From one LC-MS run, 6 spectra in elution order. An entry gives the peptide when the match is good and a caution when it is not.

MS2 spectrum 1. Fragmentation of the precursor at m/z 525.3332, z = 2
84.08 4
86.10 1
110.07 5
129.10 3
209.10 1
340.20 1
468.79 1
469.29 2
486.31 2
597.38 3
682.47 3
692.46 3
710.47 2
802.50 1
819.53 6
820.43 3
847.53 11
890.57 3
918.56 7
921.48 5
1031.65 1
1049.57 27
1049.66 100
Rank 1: RQLAKIHAI
Match confidence: 99%
Monoisotopic mass: 1048.6505 Da
Peak annotations:
340.20	y3
469.29	b4
597.38	b5
710.47	b6
847.53	b7
918.56	b8
692.46	b6-H2O
682.47	a6
819.53	a7
890.57	a8
1049.66	prec
84.08	imm. K-NH3
86.10	imm. L/I
110.07	imm. H

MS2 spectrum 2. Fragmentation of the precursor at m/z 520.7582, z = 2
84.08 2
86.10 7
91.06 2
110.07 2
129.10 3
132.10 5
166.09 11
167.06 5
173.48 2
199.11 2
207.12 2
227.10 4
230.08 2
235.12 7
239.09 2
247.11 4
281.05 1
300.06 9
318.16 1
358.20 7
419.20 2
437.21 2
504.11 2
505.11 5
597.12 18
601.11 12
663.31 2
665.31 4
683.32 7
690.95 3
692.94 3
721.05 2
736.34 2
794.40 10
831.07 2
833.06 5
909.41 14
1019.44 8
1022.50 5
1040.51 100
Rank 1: VM[Oxidation]PHTTPEL
Match confidence: 90%
Monoisotopic mass: 1039.5008 Da
Peak annotations:
132.10	y1
358.20	y3
794.40	y7
247.11	b2
683.32	b6
909.41	b8
665.31	b6-H2O
1040.51	prec
437.21	int PHTT
663.31	int PHTTPE
86.10	imm. L/I
110.07	imm. H

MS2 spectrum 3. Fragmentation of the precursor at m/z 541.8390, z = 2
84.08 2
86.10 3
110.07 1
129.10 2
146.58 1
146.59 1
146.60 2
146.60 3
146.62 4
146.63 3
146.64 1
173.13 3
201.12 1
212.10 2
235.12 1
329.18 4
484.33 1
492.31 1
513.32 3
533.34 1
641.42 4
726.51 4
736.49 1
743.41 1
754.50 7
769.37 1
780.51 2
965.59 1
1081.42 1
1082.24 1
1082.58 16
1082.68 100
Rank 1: RLKDKIPNV
Match confidence: 90%
Monoisotopic mass: 1081.6608 Da
Peak annotations:
329.18	y3
513.32	b4
641.42	b5
754.50	b6
965.59	b8
736.49	b6-H2O
726.51	a6
533.34	prec-NH3^2
1082.68	prec
84.08	imm. K-NH3
86.10	imm. L/I

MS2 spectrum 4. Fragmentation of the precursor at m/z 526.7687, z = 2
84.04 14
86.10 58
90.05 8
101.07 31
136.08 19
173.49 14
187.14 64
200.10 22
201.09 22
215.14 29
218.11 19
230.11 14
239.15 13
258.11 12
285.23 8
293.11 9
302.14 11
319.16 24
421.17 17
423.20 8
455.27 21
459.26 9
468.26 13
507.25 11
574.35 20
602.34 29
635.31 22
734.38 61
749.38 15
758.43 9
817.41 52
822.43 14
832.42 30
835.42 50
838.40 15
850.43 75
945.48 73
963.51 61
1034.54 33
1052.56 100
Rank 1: TLYEQVTQA
Match confidence: 99%
Monoisotopic mass: 1051.5186 Da
Peak annotations:
90.05	y1
218.11	y2
319.16	y3
838.40	y7
215.14	b2
507.25	b4
635.31	b5
734.38	b6
835.42	b7
200.10	y2-H2O
201.09	y2-NH3
302.14	y3-NH3
817.41	b7-H2O
187.14	a2
230.11	int TQ
258.11	int EQ
293.11	int YE
421.17	int YEQ
86.10	imm. L/I
101.07	imm. Q
136.08	imm. Y
Apparently also in the isolation window: RLGQFM[Oxidation]TLA/2 at m/z 526.78, with b4 455.27, b5 602.34, b6 749.38, b7 850.43, b8 963.51

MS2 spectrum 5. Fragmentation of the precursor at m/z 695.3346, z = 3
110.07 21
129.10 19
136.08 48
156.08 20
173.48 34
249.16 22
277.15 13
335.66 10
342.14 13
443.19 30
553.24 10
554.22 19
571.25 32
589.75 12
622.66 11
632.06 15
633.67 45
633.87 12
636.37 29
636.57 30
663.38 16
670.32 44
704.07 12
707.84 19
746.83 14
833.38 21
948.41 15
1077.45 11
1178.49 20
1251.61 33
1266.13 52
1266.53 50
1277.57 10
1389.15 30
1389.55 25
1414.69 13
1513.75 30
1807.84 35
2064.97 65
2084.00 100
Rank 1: YLTTLSQVTEDYVQTGEH
Match confidence: 99%
Monoisotopic mass: 2082.9746 Da
Peak annotations:
156.08	y1
342.14	y3
443.19	y4
571.25	y5
670.32	y6
335.66	y6^2
833.38	y7
948.41	y8
1077.45	y9
1178.49	y10
589.75	y10^2
1277.57	y11
746.83	y13^2
1807.84	y16
277.15	b2
1251.61	b11
1414.69	b12
1513.75	b13
553.24	y5-H2O
554.22	y5-NH3
249.16	a2
110.07	imm. H
136.08	imm. Y

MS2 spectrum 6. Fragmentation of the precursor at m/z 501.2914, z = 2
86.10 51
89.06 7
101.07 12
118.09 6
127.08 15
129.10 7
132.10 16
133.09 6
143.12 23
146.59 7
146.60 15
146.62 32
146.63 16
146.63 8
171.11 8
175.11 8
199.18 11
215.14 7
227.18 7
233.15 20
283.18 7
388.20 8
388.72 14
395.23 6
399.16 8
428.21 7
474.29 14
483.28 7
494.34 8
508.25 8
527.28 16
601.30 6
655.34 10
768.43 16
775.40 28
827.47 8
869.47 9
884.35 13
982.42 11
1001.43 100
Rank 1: LIGPLM[Oxidation]QTI
Match confidence: 55%
Also possible: ILPGLSVM[Oxidation]GV - 20%
Another sequence also explains some of the peaks.
Peak annotations (best match):
132.10	y1
233.15	y2
508.25	y4
775.40	y7
227.18	b2
494.34	b5
215.14	y2-H2O
199.18	a2
86.10	imm. L/I
101.07	imm. Q

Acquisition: Source organism: Homo sapiens. The sample: run type: fraction series; strain: SK-N-MC expressing HLA-A*02:01; material: cells; health: Ewing sarcoma; treatment: untreated; extract: HLA class I peptides (bb7.2 immunoprecipitation); fraction: 6. Was there a digestion step? No, the peptides were measured without protease treatment. Note that the instrument was Orbitrap Fusion.